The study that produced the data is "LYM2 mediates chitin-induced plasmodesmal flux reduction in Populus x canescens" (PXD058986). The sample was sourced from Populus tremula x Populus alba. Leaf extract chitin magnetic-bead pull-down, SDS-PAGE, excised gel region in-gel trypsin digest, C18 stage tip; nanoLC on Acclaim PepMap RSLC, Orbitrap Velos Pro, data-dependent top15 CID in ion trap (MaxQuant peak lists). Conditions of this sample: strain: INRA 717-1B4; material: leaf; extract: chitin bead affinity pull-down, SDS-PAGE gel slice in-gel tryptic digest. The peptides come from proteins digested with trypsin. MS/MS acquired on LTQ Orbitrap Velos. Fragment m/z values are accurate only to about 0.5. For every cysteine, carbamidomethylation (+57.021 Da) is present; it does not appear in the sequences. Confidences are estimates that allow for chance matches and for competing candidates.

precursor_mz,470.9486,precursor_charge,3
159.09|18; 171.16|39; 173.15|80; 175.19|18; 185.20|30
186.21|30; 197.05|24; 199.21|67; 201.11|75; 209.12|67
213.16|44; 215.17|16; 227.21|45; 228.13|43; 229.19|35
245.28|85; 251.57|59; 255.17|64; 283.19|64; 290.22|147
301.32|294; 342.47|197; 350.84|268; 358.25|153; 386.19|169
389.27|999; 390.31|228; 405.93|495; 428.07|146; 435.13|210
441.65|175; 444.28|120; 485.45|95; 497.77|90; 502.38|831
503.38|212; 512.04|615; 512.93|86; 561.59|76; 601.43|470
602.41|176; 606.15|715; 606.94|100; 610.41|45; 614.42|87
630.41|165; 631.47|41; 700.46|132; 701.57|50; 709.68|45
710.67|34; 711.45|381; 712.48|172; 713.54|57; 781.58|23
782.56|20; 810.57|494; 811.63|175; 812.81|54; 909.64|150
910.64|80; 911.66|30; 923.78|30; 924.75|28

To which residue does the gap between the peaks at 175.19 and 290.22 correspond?
They sit 115.03 apart, and that matches aspartate (D) (residue mass 115.03).

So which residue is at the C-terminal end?
That is arginine (R).

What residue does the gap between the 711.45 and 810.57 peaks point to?
Gap 99.12: valine (V), residue mass 99.07.

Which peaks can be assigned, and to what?
175.19 [y1], 290.22 [y2], 389.27 [y3], 502.38 [y4], 601.43 [y5], 301.32 [y5^2], 700.46 [y6], 350.84 [y6^2], 606.15 [y11^2], 201.11 [b2], 386.19 [b4], 711.45 [b7], 810.57 [b8], 405.93 [b8^2], 909.64 [b9], 512.04 [b10^2], 561.59 [b11^2], 781.58 [y7-H2O], 173.15 [a2], 390.31 [y3+i], 503.38 [y4+i], 602.41 [y5+i], 701.57 [y6+i], 712.48 [b7+i], 811.63 [b8+i], 910.64 [b9+i]

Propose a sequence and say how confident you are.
{"SLGKEPVVVLVDR": "99%"}

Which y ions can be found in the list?
y1, y2, y3, y4, y5, y6 and y11.

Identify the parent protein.
Uncharacterized protein (POPTR_008G100600v4, A0ACC0SKU4, Populus trichocarpa), residues 72 to 84; it is shared, with other genes numbering 3.

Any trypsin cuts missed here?
Missed sites: 1, after K4.